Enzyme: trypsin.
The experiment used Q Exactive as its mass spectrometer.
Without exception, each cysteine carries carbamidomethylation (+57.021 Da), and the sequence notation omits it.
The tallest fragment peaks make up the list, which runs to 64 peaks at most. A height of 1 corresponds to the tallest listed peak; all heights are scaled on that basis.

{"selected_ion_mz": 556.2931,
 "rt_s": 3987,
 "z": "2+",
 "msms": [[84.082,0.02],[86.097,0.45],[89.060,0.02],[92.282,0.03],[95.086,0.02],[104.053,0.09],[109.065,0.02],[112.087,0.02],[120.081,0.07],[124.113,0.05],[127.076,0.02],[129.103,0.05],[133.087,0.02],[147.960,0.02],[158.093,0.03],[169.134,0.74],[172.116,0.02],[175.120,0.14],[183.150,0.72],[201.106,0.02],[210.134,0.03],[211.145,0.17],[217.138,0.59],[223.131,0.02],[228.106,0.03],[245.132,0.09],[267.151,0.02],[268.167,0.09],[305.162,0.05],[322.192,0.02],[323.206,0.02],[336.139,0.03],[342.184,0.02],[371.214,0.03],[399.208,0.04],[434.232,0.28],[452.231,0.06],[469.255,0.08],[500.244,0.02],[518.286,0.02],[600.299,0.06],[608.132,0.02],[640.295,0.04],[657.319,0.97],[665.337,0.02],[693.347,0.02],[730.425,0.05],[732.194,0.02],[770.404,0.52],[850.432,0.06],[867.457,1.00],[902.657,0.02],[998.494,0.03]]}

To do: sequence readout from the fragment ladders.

Charge 2+ and m/z 556.2931 put the neutral mass of the precursor at 1110.572 Da.

y ladder (C-terminus first), start = water + proton (19.018):
y1 175.120: +156.102 = R
y2 322.192: +147.072 = F
y3 469.255: +147.063 = F
y4 600.299: +131.044 = M
y5 657.319: +57.020 = G
y6 770.404: +113.085 = L/I
y7 867.457: +97.053 = P
y8 998.494: +131.037 = M
MH+ - last y ion: 113.08 = L/I

b ladder from the N-terminus, baseline proton = 1.007:
b2 245.132: +244.125 = a gap, perhaps F + P, or L/I + M
b3 342.184: +97.052 = P

Result: IMPLGMFFR, 1110.572 Da (calculated). The mass differences alone cannot distinguish L from I.

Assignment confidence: near certain, 99%
Fragment assignments:
86.097  immonium L/I
104.053  immonium M
112.087  immonium R-NH3
120.081  immonium F
158.093  y1-NH3
175.120  y1
183.150  int(PL-CO)
211.145  int(PL)
217.138  a2
245.132  b2
268.167  int(PLG)
305.162  y2-NH3
322.192  y2
336.139  int(GMF)
342.184  b3
399.208  int(MPLG)
434.232  y7(2+)
452.231  y3-NH3
469.255  y3
600.299  y4
640.295  y5-NH3
657.319  y5
693.347  int(PLGMFF)
770.404  y6
850.432  y7-NH3
867.457  y7
998.494  y8